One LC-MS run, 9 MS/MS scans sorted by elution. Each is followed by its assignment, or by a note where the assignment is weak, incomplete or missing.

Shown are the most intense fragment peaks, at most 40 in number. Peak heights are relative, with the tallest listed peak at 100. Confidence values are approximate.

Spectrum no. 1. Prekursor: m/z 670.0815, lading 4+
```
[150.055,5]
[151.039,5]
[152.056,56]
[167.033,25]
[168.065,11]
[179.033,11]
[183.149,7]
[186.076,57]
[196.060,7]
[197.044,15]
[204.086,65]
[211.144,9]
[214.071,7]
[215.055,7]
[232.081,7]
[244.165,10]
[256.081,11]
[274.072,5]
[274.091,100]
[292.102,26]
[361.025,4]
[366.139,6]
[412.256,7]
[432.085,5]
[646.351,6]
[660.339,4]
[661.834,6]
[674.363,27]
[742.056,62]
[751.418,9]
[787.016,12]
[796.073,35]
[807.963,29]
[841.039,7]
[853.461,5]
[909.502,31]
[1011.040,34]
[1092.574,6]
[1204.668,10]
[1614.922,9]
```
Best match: IPLSPEVTHTKPAPK with O-linked sugar of composition HexNAc3Hex1NeuAc1 (+1062.386 Da); the site is not settled
Reliability: 90%
Marked peaks:
- 274.09: oxonium NeuAc-H2O
- 204.09: oxonium HexNAc
- 186.08: oxonium HexNAc-H2O
- 909.50: Y1 2+
- 807.96: Y0 2+
- 292.10: oxonium NeuAc
- 168.07: oxonium HexNAc-2H2O
- 1204.67: y11
- 244.17: y2
- 751.42: y14 2+
- 211.14: b2
- 1614.92: Y0
- 412.26: y4
- 183.15: a2
- 366.14: oxonium HexHexNAc
- 646.35: y12 2+

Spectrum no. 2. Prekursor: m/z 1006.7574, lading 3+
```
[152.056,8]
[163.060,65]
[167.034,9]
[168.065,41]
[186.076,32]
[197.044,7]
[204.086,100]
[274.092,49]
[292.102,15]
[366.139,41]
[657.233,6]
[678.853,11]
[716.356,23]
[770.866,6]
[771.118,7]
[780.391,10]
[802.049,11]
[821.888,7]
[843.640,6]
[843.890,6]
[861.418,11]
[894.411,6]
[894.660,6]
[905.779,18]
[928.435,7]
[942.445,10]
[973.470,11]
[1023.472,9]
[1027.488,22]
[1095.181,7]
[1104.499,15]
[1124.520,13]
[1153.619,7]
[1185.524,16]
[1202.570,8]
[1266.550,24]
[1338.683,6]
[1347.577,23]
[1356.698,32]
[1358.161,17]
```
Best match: unassigned

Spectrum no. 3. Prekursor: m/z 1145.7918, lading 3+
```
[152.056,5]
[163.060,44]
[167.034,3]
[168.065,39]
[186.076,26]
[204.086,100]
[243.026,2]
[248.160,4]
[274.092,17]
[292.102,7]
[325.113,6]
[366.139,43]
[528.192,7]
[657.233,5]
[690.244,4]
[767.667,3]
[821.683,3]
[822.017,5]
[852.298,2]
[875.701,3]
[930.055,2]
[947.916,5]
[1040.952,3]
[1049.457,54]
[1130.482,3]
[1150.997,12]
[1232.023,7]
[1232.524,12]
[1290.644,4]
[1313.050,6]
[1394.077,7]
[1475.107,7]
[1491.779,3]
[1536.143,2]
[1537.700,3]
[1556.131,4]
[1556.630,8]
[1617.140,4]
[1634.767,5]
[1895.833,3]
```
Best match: unidentified

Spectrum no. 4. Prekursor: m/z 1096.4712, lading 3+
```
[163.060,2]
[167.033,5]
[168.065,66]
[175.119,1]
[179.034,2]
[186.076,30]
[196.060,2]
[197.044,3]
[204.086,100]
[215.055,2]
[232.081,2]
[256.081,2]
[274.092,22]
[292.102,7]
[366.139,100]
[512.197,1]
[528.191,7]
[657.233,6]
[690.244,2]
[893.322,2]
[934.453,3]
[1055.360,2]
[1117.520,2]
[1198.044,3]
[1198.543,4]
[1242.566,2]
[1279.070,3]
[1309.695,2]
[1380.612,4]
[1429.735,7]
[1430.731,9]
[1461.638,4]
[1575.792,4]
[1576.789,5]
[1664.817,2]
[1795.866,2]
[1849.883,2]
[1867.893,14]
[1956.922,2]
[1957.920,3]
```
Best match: no peptide assigned

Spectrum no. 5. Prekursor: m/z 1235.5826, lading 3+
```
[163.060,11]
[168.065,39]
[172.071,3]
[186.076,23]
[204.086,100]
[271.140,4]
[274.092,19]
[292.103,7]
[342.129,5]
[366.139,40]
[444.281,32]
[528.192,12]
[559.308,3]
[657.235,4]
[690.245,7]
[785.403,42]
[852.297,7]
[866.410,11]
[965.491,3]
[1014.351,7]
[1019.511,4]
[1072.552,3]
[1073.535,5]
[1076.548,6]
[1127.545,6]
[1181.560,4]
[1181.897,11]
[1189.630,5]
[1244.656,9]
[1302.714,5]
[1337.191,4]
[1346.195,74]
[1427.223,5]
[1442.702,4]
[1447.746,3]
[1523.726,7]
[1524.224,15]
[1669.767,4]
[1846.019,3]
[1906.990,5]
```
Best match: GNVISSHGNPILLNSSIPEDPSIK plus an N-glycan near 1216 Da; its composition is open
Reliability: 90%
Marked peaks:
- 204.09: oxonium HexNAc
- 1346.20: Y1 2+
- 785.40: y7
- 366.14: oxonium HexHexNAc
- 168.07: oxonium HexNAc-2H2O
- 444.28: y4
- 186.08: oxonium HexNAc-H2O
- 528.19: oxonium Hex2HexNAc
- 866.41: b9
- 1244.66: Y0 2+
- 1076.55: b11
- 1127.55: Y5 3+
- 1302.71: b13
- 342.13: internal-PED
- 1073.54: Y4 3+
- 1189.63: b12
- 1019.51: Y3 3+
- 271.14: b3
- 172.07: b2
- 559.31: y5
- 1072.55: y10

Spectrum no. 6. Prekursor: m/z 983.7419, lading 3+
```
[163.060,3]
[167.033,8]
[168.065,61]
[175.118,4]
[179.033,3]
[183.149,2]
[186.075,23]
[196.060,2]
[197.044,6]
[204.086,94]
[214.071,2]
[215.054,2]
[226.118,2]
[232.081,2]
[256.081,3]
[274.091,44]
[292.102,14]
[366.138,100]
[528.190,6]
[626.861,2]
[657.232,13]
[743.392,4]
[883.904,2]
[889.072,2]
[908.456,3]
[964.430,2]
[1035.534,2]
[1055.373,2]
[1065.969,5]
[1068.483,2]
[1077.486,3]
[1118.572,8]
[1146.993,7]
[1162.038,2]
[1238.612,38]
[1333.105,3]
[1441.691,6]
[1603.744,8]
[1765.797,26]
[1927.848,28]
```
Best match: no reliable match

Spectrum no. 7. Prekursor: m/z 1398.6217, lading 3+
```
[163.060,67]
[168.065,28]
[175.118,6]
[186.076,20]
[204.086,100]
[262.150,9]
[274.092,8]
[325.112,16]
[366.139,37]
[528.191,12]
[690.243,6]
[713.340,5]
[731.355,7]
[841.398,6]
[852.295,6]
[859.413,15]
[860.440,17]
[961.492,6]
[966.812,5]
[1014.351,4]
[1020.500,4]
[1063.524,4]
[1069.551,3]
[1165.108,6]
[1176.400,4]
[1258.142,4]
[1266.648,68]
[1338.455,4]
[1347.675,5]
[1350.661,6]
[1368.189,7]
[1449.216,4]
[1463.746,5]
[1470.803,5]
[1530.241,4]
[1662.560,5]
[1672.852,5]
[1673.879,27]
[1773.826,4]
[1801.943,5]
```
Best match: TAADTTGLQPILNQFTPANISR, glycosylated (about 1865 Da of glycan, composition uncertain)
Reliability: 90%
Marked peaks:
- 204.09: oxonium HexNAc
- 1266.65: Y1 2+
- 366.14: oxonium HexHexNAc
- 168.07: oxonium HexNAc-2H2O
- 186.08: oxonium HexNAc-H2O
- 859.41: b9
- 528.19: oxonium Hex2HexNAc
- 262.15: y2
- 1368.19: Y2 2+
- 731.36: b8
- 841.40: b9-H2O
- 1165.11: Y0 2+
- 175.12: y1
- 1470.80: y13
- 713.34: b8-H2O
- 1672.85: b16
- 1449.22: Y3 2+
- 1020.50: Y4 3+
- 1530.24: Y4 2+
- 1069.55: b11

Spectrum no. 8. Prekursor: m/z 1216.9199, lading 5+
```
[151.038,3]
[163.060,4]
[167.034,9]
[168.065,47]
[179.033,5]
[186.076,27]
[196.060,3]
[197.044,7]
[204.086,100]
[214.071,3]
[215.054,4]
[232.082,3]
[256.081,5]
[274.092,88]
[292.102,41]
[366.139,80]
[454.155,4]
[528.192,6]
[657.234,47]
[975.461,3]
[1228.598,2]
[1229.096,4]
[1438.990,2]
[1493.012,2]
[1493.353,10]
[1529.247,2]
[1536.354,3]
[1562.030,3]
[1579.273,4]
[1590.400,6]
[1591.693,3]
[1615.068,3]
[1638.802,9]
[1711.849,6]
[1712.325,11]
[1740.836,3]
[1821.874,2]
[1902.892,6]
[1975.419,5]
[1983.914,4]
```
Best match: no peptide assigned

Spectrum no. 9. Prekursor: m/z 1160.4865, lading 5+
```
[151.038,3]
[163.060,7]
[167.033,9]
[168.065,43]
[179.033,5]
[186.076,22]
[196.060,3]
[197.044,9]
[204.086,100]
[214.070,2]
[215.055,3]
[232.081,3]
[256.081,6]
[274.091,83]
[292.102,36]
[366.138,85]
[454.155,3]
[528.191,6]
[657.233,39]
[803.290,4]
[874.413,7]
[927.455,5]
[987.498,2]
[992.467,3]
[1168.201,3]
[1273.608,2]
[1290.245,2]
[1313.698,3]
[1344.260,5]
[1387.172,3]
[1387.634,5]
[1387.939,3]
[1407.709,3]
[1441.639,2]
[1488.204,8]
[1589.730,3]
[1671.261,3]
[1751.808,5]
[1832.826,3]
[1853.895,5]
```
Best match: none found

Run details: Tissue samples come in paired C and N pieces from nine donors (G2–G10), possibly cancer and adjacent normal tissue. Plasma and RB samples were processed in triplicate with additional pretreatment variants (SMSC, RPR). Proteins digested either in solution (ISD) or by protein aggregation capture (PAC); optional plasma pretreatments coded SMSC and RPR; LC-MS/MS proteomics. Cleavage enzyme: trypsin. Fragmentation | HCD.